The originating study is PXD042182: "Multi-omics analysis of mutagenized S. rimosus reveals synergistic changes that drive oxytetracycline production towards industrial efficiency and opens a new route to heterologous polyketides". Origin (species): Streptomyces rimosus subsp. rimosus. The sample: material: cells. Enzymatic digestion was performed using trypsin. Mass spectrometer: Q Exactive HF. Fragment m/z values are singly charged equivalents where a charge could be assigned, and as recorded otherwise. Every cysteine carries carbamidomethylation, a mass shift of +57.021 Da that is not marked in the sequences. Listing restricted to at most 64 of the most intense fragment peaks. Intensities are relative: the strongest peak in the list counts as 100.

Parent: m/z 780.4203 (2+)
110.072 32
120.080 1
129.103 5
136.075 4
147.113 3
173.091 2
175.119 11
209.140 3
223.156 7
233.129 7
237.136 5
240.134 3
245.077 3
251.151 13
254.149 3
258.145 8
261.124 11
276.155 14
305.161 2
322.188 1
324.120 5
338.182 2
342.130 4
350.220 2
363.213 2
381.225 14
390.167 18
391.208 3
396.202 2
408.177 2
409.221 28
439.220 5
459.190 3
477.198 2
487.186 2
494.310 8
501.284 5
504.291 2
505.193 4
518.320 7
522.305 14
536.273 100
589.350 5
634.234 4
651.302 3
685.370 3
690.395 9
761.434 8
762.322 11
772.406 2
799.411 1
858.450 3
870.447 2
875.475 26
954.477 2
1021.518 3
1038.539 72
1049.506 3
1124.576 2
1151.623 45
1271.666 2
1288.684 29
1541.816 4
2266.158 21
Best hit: ATVHLYNATAPVFR
Assignment confidence: 0.99
Modified residues: none | Chemical formula: C72H110N20O19 | Theoretical neutral mass: 1558.8256 Da | Precursor mass error: +0.3 ppm | Share of listed intensity explained: 59% | Bonds covered: 10 of 13 | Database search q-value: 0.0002 | From protein: 2-isopropylmalate synthase (leuA3, A0ABY3Z7C7) | Protein positions: 149-162 | Observed mass: 1558.826 Da
Peak assignments:
110.072 32 imm. H
120.080 1 imm. F
129.103 5 unassigned
136.075 4 imm. Y
147.113 3 unassigned
173.091 2 b(2)
175.119 11 y(1)
209.140 3 int(VH-CO)
223.156 7 int(HL-CO)
233.129 7 unassigned
237.136 5 int(VH)
240.134 3 unassigned
245.077 3 unassigned
251.151 13 int(HL)
254.149 3 b(3)-H2O
258.145 8 unassigned
261.124 11 unassigned
276.155 14 unassigned
305.161 2 y(2)-NH3
322.188 1 y(2)
324.120 5 unassigned
338.182 2 int(TVH)
342.130 4 unassigned
350.220 2 int(VHL)
363.213 2 unassigned
381.225 14 a(4)
390.167 18 unassigned
391.208 3 b(4)-H2O
396.202 2 unassigned
408.177 2 unassigned
409.221 28 b(4)
439.220 5 unassigned
459.190 3 unassigned
477.198 2 unassigned
487.186 2 unassigned
494.310 8 a(5)
501.284 5 y(4)-NH3
504.291 2 b(5)-H2O
505.193 4 unassigned
518.320 7 unassigned
522.305 14 b(5)
536.273 100 unassigned
589.350 5 y(5)
634.234 4 unassigned
651.302 3 unassigned
685.370 3 b(6)
690.395 9 y(6)
761.434 8 y(7)
762.322 11 unassigned
772.406 2 unassigned
799.411 1 b(7)
858.450 3 y(8)-NH3
870.447 2 b(8)
875.475 26 y(8)
954.477 2 b(9)-NH3
1021.518 3 y(9)-NH3
1038.539 72 y(9)
1049.506 3 unassigned
1124.576 2 unassigned
1151.623 45 y(10)
1271.666 2 y(11)-NH3
1288.684 29 y(11)
1541.816 4 unassigned
2266.158 21 unassigned